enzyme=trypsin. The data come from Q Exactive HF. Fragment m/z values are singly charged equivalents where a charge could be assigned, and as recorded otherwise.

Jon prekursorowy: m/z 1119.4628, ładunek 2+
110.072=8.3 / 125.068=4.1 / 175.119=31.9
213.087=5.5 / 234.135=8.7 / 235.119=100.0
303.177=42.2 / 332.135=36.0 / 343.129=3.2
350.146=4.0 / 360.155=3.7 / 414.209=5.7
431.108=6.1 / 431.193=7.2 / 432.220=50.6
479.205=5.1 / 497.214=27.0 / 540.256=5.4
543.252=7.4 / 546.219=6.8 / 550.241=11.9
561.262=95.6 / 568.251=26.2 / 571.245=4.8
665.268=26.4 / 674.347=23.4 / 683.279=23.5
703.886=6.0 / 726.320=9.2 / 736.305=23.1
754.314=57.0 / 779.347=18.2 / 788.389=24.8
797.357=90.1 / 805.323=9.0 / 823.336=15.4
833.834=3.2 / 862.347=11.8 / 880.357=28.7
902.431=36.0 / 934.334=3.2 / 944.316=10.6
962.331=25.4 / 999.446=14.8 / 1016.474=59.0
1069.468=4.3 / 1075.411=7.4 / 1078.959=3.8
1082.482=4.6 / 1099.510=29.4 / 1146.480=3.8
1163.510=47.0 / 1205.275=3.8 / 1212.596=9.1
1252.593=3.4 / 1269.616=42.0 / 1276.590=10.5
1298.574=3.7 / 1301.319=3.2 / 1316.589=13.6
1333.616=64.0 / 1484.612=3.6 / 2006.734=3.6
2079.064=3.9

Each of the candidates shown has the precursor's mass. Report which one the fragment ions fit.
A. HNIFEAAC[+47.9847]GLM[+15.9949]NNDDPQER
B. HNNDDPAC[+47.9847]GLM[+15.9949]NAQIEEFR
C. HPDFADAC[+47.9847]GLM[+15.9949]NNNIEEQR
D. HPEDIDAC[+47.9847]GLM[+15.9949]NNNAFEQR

Option C: HPDFADAC[+47.9847]GLM[+15.9949]NNNIEEQR. For the b and y ions, the match counts are 3 for A, 1 for B, 20 for C and 6 for D.

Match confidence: high, 90%
Peak identities: 110.072 -> immonium H, 175.119 -> y1, 213.087 -> int PD, 235.119 -> b2, 303.177 -> y2, 332.135 -> b3-H2O, 350.146 -> b3, 360.155 -> int PDF, 414.209 -> y3-H2O, 431.193 -> int PDFA, 432.220 -> y3, 479.205 -> b4-H2O, 497.214 -> b4, 540.256 -> a5, 543.252 -> y4-H2O, 546.219 -> int PDFAD, 550.241 -> b5-H2O, 561.262 -> y4, 568.251 -> b5, 665.268 -> b6-H2O, 674.347 -> y5, 683.279 -> b6, 726.320 -> a7, 736.305 -> b7-H2O, 754.314 -> b7, 788.389 -> y6, 862.347 -> y15-H2O^2, 902.431 -> y7, 934.334 -> a9, 944.316 -> b9-H2O, 962.331 -> b9, 999.446 -> y8-NH3, 1016.474 -> y8, 1075.411 -> b10, 1099.510 -> y9-CH4SO, 1146.480 -> y9-NH3, 1163.510 -> y9, 1212.596 -> y10-CH4SO, 1269.616 -> y11-CH4SO, 1276.590 -> y10, 1316.589 -> y11-NH3, 1333.616 -> y11, 1484.612 -> y12